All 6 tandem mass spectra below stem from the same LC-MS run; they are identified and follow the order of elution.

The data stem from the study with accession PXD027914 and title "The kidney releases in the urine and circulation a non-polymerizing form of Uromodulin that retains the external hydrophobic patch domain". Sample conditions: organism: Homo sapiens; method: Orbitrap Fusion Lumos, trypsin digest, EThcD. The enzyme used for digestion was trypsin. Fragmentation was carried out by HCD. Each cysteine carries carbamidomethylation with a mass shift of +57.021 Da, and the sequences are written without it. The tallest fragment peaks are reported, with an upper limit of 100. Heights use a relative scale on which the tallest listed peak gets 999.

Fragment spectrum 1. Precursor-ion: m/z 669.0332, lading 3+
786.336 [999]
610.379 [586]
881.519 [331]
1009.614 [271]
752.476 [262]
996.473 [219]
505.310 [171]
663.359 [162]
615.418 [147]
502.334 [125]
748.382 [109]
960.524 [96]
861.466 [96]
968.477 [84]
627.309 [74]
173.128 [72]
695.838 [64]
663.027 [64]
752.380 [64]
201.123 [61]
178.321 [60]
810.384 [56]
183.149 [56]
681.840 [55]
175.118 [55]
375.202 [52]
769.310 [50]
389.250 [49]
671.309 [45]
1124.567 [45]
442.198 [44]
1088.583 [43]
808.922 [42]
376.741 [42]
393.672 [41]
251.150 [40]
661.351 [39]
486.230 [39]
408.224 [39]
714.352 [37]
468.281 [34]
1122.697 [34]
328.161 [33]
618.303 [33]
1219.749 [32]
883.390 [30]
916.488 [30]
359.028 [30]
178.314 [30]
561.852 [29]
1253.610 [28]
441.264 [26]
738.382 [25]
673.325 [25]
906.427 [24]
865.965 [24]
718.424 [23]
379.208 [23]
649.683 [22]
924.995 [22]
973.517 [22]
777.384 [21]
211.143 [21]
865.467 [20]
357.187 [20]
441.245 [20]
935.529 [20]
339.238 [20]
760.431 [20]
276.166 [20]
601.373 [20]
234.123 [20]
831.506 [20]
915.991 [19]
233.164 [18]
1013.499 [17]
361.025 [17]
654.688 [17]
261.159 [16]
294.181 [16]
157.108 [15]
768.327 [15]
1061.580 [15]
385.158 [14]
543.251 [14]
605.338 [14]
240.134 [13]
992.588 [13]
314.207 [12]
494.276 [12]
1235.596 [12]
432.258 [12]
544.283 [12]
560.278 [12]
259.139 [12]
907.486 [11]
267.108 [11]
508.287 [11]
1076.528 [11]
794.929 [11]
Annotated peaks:
  175.118 y1
  276.166 y2
  389.250 y3
  502.334 y4
  615.418 y5
  752.476 y6
  376.741 y6²⁺
  881.519 y7
  441.264 y7²⁺
  1009.614 y8
  505.310 y8²⁺
  1122.697 y9
  561.852 y9²⁺
  1219.749 y10
  610.379 y10²⁺
  760.431 y13²⁺
  924.995 y16²⁺
  357.187 b3
  486.230 b4
  543.251 b5
  671.309 b6
  786.336 b7
  393.672 b7²⁺
  883.390 b8
  442.198 b8²⁺
  996.473 b9
  1124.567 b10
  1253.610 b11
  627.309 b11²⁺
  695.838 b12²⁺
  752.380 b13²⁺
  808.922 b14²⁺
  865.467 b15²⁺
  915.991 b16²⁺
  157.108 y1-H2O
  259.139 y2-NH3
  432.258 y7-H2O²⁺
  992.588 y8-NH3
  601.373 y10-H2O²⁺
  916.488 y16-NH3²⁺
  768.327 b7-H2O
  769.310 b7-NH3
  385.158 b7-NH3²⁺
  1235.596 b11-H2O
  618.303 b11-H2O²⁺
  968.477 a9
  663.027 prec-H2O³⁺
  663.359 prec-NH3³⁺
  183.149 internal PI-CO
  211.143 internal PI
  251.150 internal HL
  267.108 internal EH
  339.238 internal PIK
  468.281 internal PIKE
  508.287 internal IKEH
  605.338 internal PIKEH
  718.424 internal PIKEHL
  865.965 b15²⁺+i
Rank 1: RAEEGQDPIKEHLLLTR - secure, 99%
Precursor mass error: +1.3 ppm | Matched intensity: 78% | Cleavages seen: 15 of 16 | Precursor neutral mass: 2004.078 Da | Order not shown by the fragments: A2-E3

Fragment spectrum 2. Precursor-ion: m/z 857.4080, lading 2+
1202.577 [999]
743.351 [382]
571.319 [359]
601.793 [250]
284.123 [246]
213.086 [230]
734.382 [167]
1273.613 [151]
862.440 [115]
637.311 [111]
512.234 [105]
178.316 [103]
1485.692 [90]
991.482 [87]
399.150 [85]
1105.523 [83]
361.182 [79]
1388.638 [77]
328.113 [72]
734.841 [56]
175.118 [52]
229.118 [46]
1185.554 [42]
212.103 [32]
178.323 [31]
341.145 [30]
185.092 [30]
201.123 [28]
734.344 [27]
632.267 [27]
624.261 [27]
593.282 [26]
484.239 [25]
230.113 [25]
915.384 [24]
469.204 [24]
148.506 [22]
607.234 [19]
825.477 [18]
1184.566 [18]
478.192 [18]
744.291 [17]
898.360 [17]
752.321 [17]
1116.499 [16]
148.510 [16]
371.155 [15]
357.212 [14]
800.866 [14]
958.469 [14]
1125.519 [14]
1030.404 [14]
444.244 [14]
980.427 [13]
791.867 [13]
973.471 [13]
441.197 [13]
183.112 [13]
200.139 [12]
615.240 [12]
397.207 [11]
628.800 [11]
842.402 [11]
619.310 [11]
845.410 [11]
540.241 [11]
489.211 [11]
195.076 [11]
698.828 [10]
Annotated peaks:
  175.118 y1
  361.182 y3
  571.319 y5
  734.382 y6
  862.440 y7
  991.482 y8
  1105.523 y9
  1202.577 y10
  601.793 y10²⁺
  1273.613 y11
  637.311 y11²⁺
  1388.638 y12
  1485.692 y13
  743.351 y13²⁺
  800.866 y14²⁺
  229.118 b2
  441.197 b4
  512.234 b5
  980.427 b9
  845.410 y7-NH3
  973.471 y8-H2O
  1184.566 y10-H2O
  1185.554 y10-NH3
  593.282 y10-NH3²⁺
  628.800 y11-NH3²⁺
  734.344 y13-H2O²⁺
  734.841 y13-NH3²⁺
  201.123 a2
  484.239 a5
  185.092 internal DP-CO
  212.103 internal PN
  213.086 internal DP
  284.123 internal PDA
  328.113 internal DPD
  341.145 internal PNE
  397.207 internal PIGE
  399.150 internal DPDA
  469.204 internal PNEQ
  624.261 internal PDAPNE
  632.267 internal PNEQY
Rank 1: IDPDAPNEQYPIGER - secure, 99%
Precursor mass error: +0.5 ppm | Matched intensity: 89% | Cleavages seen: 12 of 14 | Precursor neutral mass: 1712.801 Da | Order not shown by the fragments: P11-I12, G13-E14

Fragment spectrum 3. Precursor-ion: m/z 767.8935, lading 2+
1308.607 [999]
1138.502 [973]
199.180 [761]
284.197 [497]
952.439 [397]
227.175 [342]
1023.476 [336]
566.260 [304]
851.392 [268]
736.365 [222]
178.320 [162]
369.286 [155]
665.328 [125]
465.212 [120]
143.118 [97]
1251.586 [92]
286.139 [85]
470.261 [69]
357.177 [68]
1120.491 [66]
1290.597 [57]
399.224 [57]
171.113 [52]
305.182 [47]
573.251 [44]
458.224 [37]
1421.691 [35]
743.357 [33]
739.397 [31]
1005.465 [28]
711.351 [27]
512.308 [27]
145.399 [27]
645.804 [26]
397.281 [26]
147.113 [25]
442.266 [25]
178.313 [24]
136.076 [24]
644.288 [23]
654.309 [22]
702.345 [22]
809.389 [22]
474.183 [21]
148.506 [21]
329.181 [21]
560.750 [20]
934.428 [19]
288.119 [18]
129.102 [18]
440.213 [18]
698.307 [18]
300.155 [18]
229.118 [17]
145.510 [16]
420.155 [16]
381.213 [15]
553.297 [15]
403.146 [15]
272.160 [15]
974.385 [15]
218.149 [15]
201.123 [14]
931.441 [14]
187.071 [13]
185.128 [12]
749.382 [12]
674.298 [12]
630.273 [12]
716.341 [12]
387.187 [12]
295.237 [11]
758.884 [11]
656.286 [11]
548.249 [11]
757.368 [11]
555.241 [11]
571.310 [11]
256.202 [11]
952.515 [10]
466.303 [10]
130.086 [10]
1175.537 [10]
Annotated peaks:
  147.113 y1
  218.149 y2
  305.182 y3
  465.212 y4
  566.260 y5
  665.328 y6
  736.365 y7
  851.392 y8
  952.439 y9
  1023.476 y10
  1138.502 y11
  1251.586 y12
  1308.607 y13
  1421.691 y14
  711.351 y14²⁺
  227.175 b2
  284.197 b3
  397.281 b4
  512.308 b5
  129.102 y1-H2O
  130.086 y1-NH3
  201.123 y2-NH3
  548.249 y5-H2O
  934.428 y9-H2O
  1005.465 y10-H2O
  1120.491 y11-H2O
  560.750 y11-H2O²⁺
  1290.597 y13-H2O
  645.804 y13-H2O²⁺
  702.345 y14-H2O²⁺
  199.180 a2
  256.202 a3
  369.286 a4
  758.884 prec-H2O²⁺
  143.118 internal IG-CO
  171.113 internal IG
  187.071 internal DA
  229.118 internal ID
  272.160 internal AVT
  286.139 internal GID
  288.119 internal DAT
  300.155 internal IDA
  357.177 internal GIDA
  387.187 internal TDAV
  399.224 internal IGID
  403.146 internal DATD
  420.155 internal TCSA
Rank 1: IIGIDATDAVTCSAK - secure, 99%
Precursor mass error: +1.0 ppm | Matched intensity: 88% | Cleavages seen: 14 of 14 | Precursor neutral mass: 1533.772 Da | Order not shown by the fragments: none

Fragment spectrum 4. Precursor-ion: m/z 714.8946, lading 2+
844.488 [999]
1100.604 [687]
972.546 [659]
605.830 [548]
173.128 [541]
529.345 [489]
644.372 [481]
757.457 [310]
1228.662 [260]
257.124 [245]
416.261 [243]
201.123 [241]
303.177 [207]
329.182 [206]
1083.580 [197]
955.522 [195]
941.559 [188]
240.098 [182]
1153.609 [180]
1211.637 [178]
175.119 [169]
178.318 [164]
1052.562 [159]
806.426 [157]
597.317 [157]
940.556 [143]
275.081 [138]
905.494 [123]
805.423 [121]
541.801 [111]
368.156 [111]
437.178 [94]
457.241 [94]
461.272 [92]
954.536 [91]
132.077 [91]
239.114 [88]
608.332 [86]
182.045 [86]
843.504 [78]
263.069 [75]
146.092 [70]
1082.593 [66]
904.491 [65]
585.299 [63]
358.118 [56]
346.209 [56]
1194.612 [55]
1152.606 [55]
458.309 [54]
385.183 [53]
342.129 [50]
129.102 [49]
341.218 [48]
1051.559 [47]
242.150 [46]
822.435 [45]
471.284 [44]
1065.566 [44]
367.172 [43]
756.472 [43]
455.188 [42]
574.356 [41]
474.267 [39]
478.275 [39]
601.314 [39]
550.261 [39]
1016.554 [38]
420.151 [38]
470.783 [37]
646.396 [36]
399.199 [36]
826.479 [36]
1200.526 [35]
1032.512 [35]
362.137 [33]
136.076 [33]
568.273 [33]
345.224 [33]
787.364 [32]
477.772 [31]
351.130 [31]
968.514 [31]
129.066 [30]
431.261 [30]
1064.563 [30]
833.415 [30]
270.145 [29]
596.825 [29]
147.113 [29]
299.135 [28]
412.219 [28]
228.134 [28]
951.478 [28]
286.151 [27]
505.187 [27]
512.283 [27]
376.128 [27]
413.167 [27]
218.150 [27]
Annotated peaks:
  175.119 y1
  303.177 y2
  416.261 y3
  529.345 y4
  644.372 y5
  757.457 y6
  844.488 y7
  972.546 y8
  1100.604 y9
  1228.662 y10
  201.123 b2
  329.182 b3
  457.241 b4
  585.299 b5
  286.151 y2-NH3
  826.479 y7-H2O
  954.536 y8-H2O
  955.522 y8-NH3
  477.772 y8-H2O²⁺
  1082.593 y9-H2O
  1083.580 y9-NH3
  541.801 y9-H2O²⁺
  1211.637 y10-NH3
  605.830 y10-H2O²⁺
  568.273 b5-NH3
  173.128 a2
  242.150 internal IQ
  257.124 internal QQ
  385.183 internal QQQ
Rank 1: SIQQQSLDLLQR - secure, 99%
Precursor mass error: +1.0 ppm | Matched intensity: 63% | Cleavages seen: 10 of 11 | Precursor neutral mass: 1427.775 Da | Order not shown by the fragments: S1-I2
Another precursor seems to contribute: NCTFVCAIGGSLK (2+, m/z 713.85): y1 147.113, b2 275.081, b3 376.128, y5 461.272, y6 574.356, y8 805.423, y9 904.491, y10 1051.559, y11 1152.606

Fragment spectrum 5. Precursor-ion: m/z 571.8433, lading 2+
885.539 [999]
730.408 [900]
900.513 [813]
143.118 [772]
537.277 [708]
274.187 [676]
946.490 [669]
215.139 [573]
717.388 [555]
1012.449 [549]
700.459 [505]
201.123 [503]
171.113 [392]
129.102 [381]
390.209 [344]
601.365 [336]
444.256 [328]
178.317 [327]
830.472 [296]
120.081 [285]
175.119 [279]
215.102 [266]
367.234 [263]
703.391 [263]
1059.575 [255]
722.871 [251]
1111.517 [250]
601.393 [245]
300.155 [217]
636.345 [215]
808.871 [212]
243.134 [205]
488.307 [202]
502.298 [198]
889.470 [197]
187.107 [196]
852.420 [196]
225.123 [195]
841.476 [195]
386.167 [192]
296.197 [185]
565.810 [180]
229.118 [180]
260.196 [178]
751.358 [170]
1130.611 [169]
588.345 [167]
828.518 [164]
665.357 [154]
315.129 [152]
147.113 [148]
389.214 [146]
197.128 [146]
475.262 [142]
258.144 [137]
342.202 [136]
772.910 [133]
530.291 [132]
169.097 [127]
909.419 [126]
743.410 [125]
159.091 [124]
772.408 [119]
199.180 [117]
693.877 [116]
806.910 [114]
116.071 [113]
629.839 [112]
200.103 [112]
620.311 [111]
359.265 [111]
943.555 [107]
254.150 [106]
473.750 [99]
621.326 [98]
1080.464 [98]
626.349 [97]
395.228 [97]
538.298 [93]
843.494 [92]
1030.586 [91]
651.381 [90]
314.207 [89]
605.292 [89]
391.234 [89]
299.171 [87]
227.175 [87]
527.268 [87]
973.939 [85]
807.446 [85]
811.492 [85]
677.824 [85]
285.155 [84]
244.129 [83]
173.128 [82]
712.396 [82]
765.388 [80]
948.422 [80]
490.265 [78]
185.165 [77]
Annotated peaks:
  147.113 y1
  260.196 y2
  359.265 y3
  488.307 y4
  601.393 y5
  700.459 y6
  828.518 y7
  885.539 y8
  258.144 b3
  129.102 y1-H2O
  811.492 y7-NH3
Rank 1: SGLGQVIEVLK - probable, 90%
Precursor mass error: +1.2 ppm | Matched intensity: 14% | Cleavages seen: 8 of 10 | Precursor neutral mass: 1141.672 Da | Order not shown by the fragments: S1-L3
Another precursor seems to contribute: LSLIELAQTR (2+, m/z 572.34): y1 175.119, b2 201.123, b3 314.207, y4 475.262, y5 588.345, y6 717.388, y7 830.472, y8 943.555, y9 1030.586

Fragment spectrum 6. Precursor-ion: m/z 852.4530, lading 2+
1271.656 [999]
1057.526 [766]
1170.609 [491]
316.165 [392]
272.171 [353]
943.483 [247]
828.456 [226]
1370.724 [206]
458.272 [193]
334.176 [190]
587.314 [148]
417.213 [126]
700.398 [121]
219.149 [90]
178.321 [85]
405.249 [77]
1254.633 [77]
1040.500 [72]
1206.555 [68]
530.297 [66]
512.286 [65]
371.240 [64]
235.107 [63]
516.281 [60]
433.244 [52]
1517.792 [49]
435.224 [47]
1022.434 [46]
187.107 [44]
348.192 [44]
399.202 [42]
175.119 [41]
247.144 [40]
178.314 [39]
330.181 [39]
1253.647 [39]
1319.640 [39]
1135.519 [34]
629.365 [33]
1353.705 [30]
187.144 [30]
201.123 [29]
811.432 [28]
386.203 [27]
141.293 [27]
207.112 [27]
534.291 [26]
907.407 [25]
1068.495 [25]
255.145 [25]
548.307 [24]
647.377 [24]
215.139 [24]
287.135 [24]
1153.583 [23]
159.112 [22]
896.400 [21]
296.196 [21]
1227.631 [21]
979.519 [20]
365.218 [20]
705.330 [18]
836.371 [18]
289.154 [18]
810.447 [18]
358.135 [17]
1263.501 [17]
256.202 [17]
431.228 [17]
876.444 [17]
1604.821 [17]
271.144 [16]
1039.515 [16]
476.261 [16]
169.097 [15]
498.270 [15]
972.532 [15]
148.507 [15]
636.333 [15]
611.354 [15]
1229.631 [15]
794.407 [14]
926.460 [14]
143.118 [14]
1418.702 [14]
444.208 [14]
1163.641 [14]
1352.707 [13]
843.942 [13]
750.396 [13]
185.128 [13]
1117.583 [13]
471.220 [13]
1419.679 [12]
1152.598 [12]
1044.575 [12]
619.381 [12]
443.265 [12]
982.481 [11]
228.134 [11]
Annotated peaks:
  175.119 y1
  272.171 y2
  371.240 y3
  458.272 y4
  587.314 y5
  700.398 y6
  828.456 y7
  943.483 y8
  1057.526 y9
  1170.609 y10
  1271.656 y11
  636.333 y11²⁺
  1370.724 y12
  1517.792 y13
  1604.821 y14
  187.107 b2
  334.176 b3
  433.244 b4
  534.291 b5
  647.377 b6
  876.444 b8
  1117.583 b10
  255.145 y2-NH3
  810.447 y7-H2O
  811.432 y7-NH3
  926.460 y8-NH3
  1039.515 y9-H2O
  1040.500 y9-NH3
  1152.598 y10-H2O
  1153.583 y10-NH3
  1253.647 y11-H2O
  1254.633 y11-NH3
  1352.707 y12-H2O
  1353.705 y12-NH3
  750.396 y13-H2O²⁺
  794.407 y14-NH3²⁺
  169.097 b2-H2O
  316.165 b3-H2O
  516.281 b5-H2O
  629.365 b6-H2O
  159.112 a2
  405.249 a4
  619.381 a6
  843.942 prec-NH3²⁺
  187.144 internal TL-CO
  201.123 internal VT
  207.112 internal SF-CO
  215.139 internal TL
  219.149 internal FV-CO
  228.134 internal LN
  235.107 internal SF
  247.144 internal FV
  330.181 internal FVT-H2O
  348.192 internal FVT
  358.135 internal NDQ
  435.224 internal SFVT
  444.208 internal TLND
  471.220 internal LNDQ
Rank 1: VSFVTLNDQLESVPR - secure, 99%
Precursor mass error: +1.4 ppm | Matched intensity: 83% | Cleavages seen: 14 of 14 | Precursor neutral mass: 1702.891 Da | Order not shown by the fragments: none